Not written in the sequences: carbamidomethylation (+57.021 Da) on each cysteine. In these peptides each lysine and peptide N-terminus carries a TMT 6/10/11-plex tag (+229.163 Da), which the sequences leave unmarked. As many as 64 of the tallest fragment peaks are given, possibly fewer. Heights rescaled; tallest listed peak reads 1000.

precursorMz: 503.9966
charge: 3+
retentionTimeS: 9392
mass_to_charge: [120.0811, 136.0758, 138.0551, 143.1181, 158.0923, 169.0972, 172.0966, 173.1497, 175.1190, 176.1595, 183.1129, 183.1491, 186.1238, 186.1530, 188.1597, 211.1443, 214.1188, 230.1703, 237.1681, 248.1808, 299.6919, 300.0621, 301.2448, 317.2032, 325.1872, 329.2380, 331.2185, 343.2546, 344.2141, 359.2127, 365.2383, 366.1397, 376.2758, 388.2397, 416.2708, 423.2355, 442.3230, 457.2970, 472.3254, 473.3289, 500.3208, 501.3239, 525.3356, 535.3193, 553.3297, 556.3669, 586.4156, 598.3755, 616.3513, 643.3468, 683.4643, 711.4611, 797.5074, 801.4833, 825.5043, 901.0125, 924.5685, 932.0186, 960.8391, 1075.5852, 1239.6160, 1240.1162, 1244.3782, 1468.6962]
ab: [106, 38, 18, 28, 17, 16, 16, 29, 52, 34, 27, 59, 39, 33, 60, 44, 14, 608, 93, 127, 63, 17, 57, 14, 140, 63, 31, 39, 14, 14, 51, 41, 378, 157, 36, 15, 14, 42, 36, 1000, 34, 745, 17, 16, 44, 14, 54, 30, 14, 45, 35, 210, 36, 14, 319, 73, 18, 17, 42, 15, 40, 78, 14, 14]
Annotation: 376.28 [y1 +K], 473.33 [y2 +P], 237.17 [y2^2+], 586.42 [y3 +L], 331.22 [b1 +T], 388.24 [b2 +G], 501.32 [b3 +I], 598.38 [b4 +P], 711.46 [b5 +L], 825.50 [b6 +N], 924.57 [b7 +V], 683.46 [a5], 797.51 [a6], 183.15 [internal-IP-CO], 186.12 [internal-NV-CO], 211.14 [internal-IP], 214.12 [internal-NV], 325.19 [internal-PLN], 230.17 [whole tag]
Peptide call: TGIPLNVLPK
P(correct): 99%
Mods: only the fixed ones
Molecular formula: C65[13C]8H126N14[15N]2O17
Calculated monoisotopic mass: 1508.9696 Da
Mass error: -1.1 ppm
Matched intensity: 71%
Source protein: Protein LTV1 homolog (LTV1, Q96GA3)
Organism: Homo sapiens
Observed mass: 1508.968 Da

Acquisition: Biological source: Homo sapiens. Experimental condition: material: lung tissue; clinical group: never-smoker lung adenocarcinoma without EGFR or ALK alteration; extract: tryptic peptides, high-pH reversed-phase fraction, global proteome; fraction: 1. Proteolytic enzyme: trypsin. Tandem mass spectra were obtained on Q Exactive by means of HCD fragmentation.